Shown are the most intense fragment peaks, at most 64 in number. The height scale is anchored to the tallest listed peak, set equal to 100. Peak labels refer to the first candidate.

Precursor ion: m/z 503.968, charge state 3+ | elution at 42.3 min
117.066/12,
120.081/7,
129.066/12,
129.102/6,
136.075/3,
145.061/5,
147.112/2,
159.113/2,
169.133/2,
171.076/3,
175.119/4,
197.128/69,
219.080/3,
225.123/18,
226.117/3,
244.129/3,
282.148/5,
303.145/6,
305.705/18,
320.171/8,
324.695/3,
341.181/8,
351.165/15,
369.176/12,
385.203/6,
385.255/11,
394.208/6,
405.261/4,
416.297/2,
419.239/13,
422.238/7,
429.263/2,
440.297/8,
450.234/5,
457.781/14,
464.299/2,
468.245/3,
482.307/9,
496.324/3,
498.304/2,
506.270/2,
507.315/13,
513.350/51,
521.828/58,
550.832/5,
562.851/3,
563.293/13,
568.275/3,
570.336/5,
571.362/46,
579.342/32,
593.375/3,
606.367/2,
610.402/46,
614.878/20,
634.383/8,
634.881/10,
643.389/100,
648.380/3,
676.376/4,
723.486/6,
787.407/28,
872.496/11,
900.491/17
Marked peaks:
y1 +K: 147.11
y3 +LR: 416.30
y4 +P: 513.35
y5 +P: 610.40
y5++: 305.71
y6 +L: 723.49
y7++ +R: 440.30
y8++ +Y: 521.83
y9++ +V: 571.36
y10++ +S: 614.88
y11++ +G: 643.39
y11+++: 429.26
b2 +(-17.03)-QI: 225.12
b3 +G: 282.15
b4 +S: 369.18
b5 +V: 468.25
b7 +YR: 787.41
b7++: 394.21
b8 +L: 900.49
y1-H2O: 129.10
y4-NH3: 496.32
y5-NH3: 593.38
y9-NH3++: 562.85
y10-NH3++: 606.37
y11-H2O++: 634.38
y11-NH3++: 634.88
b4-H2O: 351.17
b5-H2O: 450.23
b7-H2O++: 385.20
a2: 197.13
a4: 341.18
a8: 872.50
int(GS-CO): 117.07
int(GS): 145.06
int(GSV-H2O): 226.12
int(GSV): 244.13
int(YR): 320.17
int(VYR): 419.24
int(RLPP): 464.30
int(SVYR): 506.27
imm. Y: 136.08
Hits:
1) (-17.03)-QIGSVYRLPPLRK (confidence 99%)
PTMs: cyclisation to pyroglutamate on the N-terminus
Theoretical neutral mass: 1508.8827 Da
Backbone bonds with an ion: 10 of 12
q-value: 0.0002
Protein match: Histidine-rich glycoprotein (HRG, P04196)
Location: 454-466
Measured neutral mass: 1508.882 Da
Order not fixed by the main ion series: Q1-I2, L11-R12

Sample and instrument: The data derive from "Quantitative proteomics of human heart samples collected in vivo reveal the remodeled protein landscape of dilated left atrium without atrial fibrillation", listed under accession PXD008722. The sample was prepared from Homo sapiens. Conditions of this sample: material: right atrium biopsy; clinical group: mitral valve regurgitation; fraction: 8. The protease here was trypsin. Measured on Q Exactive (HCD).